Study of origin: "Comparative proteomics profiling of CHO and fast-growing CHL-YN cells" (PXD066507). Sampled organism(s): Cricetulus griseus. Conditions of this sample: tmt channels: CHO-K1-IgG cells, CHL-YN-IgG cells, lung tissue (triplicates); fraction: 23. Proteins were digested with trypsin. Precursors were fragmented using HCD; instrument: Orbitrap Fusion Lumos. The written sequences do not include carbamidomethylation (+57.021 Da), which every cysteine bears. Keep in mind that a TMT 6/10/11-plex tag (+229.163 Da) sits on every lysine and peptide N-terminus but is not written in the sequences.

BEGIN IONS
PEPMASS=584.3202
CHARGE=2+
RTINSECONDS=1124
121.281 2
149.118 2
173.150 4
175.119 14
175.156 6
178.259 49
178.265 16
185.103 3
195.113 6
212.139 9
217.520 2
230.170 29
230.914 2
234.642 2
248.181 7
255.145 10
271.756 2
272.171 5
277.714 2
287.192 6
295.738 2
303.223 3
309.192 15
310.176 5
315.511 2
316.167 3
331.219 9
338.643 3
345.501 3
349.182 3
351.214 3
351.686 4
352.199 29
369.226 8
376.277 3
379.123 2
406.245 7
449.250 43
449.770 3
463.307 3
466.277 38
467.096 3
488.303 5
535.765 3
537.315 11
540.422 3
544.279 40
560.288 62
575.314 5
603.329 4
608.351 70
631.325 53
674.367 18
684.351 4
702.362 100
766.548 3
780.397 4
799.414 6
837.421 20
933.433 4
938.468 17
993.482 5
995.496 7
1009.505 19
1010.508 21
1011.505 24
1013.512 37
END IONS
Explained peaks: 175.119 is y1 +R | 272.171 is y2 +P | 369.226 is y3 +P | 466.277 is y4 +P | 537.315 is y5 +A | 608.351 is y6 +A | 780.397 is y8 +GD | 837.421 is y9 +G | 331.219 is b1 +T | 560.288 is b4 +GGD | 631.325 is b5 +A | 702.362 is b6 +A | 799.414 is b7 +P | 255.145 is y2-NH3 | 351.214 is y3-H2O | 352.199 is y3-NH3 | 449.250 is y4-NH3 | 684.351 is b6-H2O | 303.223 is a1 | 603.329 is a5 | 674.367 is a6 | 575.314 is parent-H2O++ | 195.113 is int PP | 230.170 is intact tag
Proposed peptides:
1. TGGDAAPPPR [0.99]
Mods: only the fixed ones
Chemical formula: C47[13C]4H83N14[15N]O16
Calculated mass: 1166.6247 Da
Mass error: +1.0 ppm
Share of listed intensity explained: 60%
Backbone bonds with an ion: 8 of 9
Observed mass: 1166.626 Da